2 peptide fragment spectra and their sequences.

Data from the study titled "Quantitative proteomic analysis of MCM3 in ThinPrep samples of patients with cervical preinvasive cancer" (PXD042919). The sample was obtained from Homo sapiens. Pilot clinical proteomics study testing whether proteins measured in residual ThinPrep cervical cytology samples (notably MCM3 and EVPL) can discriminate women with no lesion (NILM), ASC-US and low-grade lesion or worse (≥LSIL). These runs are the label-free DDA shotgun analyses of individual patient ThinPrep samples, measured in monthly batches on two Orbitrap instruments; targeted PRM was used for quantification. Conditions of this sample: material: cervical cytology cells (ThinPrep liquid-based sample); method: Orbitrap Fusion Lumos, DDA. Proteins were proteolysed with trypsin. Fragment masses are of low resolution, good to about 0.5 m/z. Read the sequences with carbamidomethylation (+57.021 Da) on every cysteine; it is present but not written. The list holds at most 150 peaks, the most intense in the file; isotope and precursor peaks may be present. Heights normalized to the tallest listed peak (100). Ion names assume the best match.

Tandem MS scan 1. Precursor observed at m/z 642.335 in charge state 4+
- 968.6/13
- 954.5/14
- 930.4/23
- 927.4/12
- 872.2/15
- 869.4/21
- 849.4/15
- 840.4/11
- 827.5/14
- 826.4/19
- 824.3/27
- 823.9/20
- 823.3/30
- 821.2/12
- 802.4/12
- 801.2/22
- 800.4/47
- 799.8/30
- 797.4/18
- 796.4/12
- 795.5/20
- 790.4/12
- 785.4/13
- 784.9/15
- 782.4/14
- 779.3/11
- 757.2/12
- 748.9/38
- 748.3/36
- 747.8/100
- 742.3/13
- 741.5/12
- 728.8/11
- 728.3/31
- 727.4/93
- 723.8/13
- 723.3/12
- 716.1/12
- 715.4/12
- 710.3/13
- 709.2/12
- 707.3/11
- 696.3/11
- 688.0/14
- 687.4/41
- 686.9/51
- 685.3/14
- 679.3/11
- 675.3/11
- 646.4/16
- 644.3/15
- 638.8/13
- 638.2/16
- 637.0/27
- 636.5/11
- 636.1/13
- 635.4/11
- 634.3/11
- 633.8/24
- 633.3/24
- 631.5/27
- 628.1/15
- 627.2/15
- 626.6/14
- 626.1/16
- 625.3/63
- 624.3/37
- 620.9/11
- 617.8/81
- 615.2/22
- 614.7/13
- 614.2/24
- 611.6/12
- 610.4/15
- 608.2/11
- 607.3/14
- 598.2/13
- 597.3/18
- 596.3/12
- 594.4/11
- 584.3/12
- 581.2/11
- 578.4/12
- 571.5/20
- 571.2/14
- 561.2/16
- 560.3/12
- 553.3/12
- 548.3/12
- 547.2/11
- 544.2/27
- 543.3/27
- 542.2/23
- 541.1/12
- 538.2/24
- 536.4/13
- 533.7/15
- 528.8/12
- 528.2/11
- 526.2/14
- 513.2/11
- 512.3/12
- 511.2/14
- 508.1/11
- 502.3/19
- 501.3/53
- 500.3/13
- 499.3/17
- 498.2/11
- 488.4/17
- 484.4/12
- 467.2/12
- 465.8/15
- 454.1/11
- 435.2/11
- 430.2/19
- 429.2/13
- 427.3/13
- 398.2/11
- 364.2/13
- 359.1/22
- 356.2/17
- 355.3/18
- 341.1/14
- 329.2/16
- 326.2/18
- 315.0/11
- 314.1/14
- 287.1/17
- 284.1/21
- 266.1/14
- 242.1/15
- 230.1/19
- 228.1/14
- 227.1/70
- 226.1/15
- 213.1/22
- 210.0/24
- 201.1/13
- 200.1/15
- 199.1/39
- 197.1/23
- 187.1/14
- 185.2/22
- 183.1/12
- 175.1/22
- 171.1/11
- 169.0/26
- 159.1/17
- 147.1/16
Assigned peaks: 147.1 = y1; 197.1 = b2; 326.2 = b3; 501.3 = y5; 502.3 = y5 iso1; 686.9 = y13(2+); 727.4 = y7; 728.3 = y7 iso1; 826.4 = y8; 869.4 = b8; 954.5 = y9; 968.6 = b9
Putative peptide: VPEPGCTKVPEPGYTKVPEPGSIK
How sure: 99%
Modified residues: only the fixed ones | Precursor neutral mass: 2565.311 Da

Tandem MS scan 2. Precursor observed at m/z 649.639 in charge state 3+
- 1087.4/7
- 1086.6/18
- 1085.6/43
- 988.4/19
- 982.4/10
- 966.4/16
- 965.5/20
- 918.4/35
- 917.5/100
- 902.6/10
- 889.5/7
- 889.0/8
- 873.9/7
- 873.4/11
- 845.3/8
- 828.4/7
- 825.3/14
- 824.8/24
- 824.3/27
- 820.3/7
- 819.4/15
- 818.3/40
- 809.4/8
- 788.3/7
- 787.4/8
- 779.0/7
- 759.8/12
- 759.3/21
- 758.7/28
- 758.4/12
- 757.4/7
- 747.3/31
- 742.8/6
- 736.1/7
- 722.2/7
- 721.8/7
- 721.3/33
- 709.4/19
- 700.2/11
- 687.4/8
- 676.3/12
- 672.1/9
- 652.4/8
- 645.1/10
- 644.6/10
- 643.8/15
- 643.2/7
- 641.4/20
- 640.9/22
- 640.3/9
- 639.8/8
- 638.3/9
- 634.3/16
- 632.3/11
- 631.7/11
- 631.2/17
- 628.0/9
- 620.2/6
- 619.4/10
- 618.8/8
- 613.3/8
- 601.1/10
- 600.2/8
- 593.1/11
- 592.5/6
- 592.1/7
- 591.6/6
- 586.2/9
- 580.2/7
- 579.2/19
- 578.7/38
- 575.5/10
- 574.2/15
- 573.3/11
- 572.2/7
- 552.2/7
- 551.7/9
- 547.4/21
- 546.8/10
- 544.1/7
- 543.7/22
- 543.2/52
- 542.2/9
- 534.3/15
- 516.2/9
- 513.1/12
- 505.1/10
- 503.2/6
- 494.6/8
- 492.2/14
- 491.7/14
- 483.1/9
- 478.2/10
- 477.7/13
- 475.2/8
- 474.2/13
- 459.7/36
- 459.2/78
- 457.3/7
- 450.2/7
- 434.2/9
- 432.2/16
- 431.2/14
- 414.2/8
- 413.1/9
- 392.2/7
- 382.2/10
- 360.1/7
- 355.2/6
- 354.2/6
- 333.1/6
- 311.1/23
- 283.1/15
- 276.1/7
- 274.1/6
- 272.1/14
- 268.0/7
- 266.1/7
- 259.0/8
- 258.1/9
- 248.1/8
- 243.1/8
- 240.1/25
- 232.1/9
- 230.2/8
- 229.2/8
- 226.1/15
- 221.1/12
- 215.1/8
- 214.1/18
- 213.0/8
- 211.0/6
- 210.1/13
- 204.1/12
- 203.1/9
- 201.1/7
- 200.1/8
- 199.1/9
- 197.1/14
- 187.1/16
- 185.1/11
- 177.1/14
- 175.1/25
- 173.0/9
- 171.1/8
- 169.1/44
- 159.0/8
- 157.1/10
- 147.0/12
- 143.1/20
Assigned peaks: 175.1 = y1; 272.1 = a3; 333.1 = y3; 413.1 = b4-H2O; 431.2 = b4; 432.2 = y4; 491.7 = b9(2+); 547.4 = y5; 551.7 = y10(2+); 643.8 = parent-H2O(3+); 676.3 = y6; 709.4 = y13(2+); 747.3 = y7; 758.4 = b14(2+); 818.3 = y8; 819.4 = y8 iso1; 828.4 = b8-NH3; 845.3 = b8; 965.5 = y9; 966.4 = y9 iso1; 982.4 = b9
Putative peptide: GNKMVEEGHFAAEDVASR
How sure: 99%
Modified residues: none | Precursor neutral mass: 1945.895 Da